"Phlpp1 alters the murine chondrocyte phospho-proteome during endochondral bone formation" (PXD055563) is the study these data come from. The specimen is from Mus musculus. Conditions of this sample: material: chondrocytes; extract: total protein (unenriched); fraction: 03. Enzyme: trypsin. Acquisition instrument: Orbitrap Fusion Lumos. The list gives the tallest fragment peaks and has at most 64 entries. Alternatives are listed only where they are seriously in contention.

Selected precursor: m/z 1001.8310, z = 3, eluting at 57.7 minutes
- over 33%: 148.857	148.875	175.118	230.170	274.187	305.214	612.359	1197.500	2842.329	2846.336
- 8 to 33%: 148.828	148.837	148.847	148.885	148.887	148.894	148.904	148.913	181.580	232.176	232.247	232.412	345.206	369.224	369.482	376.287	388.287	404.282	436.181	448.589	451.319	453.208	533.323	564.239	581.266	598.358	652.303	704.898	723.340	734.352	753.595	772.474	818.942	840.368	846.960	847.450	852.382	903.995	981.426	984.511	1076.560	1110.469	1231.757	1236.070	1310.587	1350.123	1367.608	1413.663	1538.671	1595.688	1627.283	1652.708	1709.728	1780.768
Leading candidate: (+304.21)-VEK(+304.21)EEAGGGGGGGISEEEAAQYDR - 99%
Mods: a TMTpro tag on the N-terminus and a TMTpro tag on K3 | Molecular formula: C113[13C]14H201N31[15N]4O48 | Monoisotopic mass: 3002.4714 Da | Mass error: -0.1 ppm | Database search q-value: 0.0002 | Measured neutral mass: 3002.471 Da | Residues the ladder does not order: K3-E5, Y22-D23
Annotation: 175.12 -> y1+ | 453.21 -> y3+ | 581.27 -> y4+ | 652.30 -> y5+ | 723.34 -> y6+ | 852.38 -> y7+ | 981.43 -> y8+ | 1110.47 -> y9+ | 1197.50 -> y10+ | 1310.59 -> y11+ | 1367.61 -> y12+ | 1538.67 -> y15+ | 1595.69 -> y16+ | 1652.71 -> y17+ | 1709.73 -> y18+ | 1780.77 -> y19+ | 1236.07 -> y22++ | 404.28 -> b1+ | 533.32 -> b2+ | 612.36 -> b5++ | 704.90 -> b8++ | 818.94 -> b12++ | 847.45 -> b13++ | 904.00 -> b14++ | 1076.56 -> b17++ | 436.18 -> y3-NH3+ | 564.24 -> y4-NH3+ | 376.29 -> a1+ | 305.21 -> tag ion